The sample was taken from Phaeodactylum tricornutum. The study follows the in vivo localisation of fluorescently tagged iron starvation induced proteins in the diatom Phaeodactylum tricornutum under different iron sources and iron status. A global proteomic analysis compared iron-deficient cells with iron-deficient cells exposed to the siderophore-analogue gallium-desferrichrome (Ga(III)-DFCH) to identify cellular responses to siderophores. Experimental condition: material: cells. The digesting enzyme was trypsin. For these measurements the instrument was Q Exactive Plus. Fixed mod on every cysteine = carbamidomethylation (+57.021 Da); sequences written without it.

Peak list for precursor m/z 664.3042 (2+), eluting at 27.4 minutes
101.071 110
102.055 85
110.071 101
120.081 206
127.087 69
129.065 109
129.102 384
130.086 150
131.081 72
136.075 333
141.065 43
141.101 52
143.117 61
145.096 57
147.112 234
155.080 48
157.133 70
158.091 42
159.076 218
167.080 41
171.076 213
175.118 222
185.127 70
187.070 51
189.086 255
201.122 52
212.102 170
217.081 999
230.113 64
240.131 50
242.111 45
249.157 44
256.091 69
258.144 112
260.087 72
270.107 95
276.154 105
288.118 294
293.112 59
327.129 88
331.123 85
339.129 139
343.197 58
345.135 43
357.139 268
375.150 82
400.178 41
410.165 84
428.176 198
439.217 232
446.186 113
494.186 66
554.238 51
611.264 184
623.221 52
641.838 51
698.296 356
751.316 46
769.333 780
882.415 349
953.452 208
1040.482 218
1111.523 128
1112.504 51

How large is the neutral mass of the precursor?
The expression (m/z − 1.00728) × 2 evaluates to 1326.594 Da.

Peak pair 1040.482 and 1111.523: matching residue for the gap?
Observed difference: 71.041. Matching residue: alanine (A). Residue mass: 71.037.

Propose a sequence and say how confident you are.
TDASAIASGDYEK
Assignment confidence: high, 99%
Next best: nothing close

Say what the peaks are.
147.112 y1, 276.154 y2, 439.217 y3, 554.238 y4, 611.264 y5, 698.296 y6, 769.333 y7, 882.415 y8, 953.452 y9, 1040.482 y10, 1111.523 y11, 217.081 b2, 288.118 b3, 375.150 b4, 446.186 b5, 129.102 y1-18, 130.086 y1-17, 258.144 y2-18, 751.316 y7-18, 270.107 b3-18, 357.139 b4-18, 428.176 b5-18, 189.086 a2, 131.081 internal-AS-28, 141.065 internal-AS-18, 157.133 internal-AI-28, 159.076 internal-AS, 185.127 internal-AI, 187.070 internal-DA, 212.102 internal-ASA-18, 230.113 internal-ASA, 260.087 internal-SGD, 293.112 internal-YE, 331.123 internal-ASGD, 343.197 internal-ASAI, 102.055 imm(E), 136.075 imm(Y)

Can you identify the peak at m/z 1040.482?
mz=1040.482; ion=y10; description=the last 10 residues (SAIASGDYEK), charge 1+

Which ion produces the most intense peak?
Peak m/z 217.081 -> b2: the first 2 residues (TD), charge 1+.

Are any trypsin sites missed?
Count: 0.

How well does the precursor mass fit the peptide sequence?
Taking 664.3042 as the calculated m/z, the error equals -0.1 ppm.